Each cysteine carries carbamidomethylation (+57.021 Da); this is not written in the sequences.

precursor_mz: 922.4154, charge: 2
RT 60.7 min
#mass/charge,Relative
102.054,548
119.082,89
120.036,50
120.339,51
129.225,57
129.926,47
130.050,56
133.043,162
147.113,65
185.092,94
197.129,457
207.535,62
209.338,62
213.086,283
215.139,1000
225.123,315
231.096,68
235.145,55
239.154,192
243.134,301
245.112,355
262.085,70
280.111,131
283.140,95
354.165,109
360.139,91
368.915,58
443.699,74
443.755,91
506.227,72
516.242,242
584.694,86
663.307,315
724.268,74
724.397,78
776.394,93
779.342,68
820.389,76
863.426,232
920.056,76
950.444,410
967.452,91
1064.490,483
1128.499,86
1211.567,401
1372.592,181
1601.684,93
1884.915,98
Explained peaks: 245.112 -> y2 +PE; 360.139 -> y3 +D; 516.242 -> y4 +R; 663.307 -> y5 +F; 776.394 -> y6 +L; 863.426 -> y7 +S; 950.444 -> y8 +S; 1064.490 -> y9 +N; 1211.567 -> y10 +F; 1601.684 -> y13 +ETC; 243.134 -> b2 +EL; 130.050 -> y1-H2O; 225.123 -> b2-H2O; 354.165 -> b3-H2O; 102.054 -> a1; 215.139 -> a2; 185.092 -> int DP-CO; 213.086 -> int DP; 231.096 -> int ET; 262.085 -> int TC; 133.043 -> immonium C(cam)
Top candidate: ELETCFNSSLFRDPE
Estimated probability: 99%
Molecular formula: C79H118N20O29S; Calculated mass: 1842.8094 Da; Error: +3.7 ppm; Explained intensity: 69%; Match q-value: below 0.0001; Protein: Uncharacterized protein (FUT82_04350, A0A0B7GTC2); Precursor neutral mass: 1842.816 Da

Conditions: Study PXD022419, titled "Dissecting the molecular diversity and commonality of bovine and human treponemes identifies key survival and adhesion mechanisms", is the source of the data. Conditions of this sample: material: cell pellet. Protease: trypsin. The peptides were measured on Q Exactive.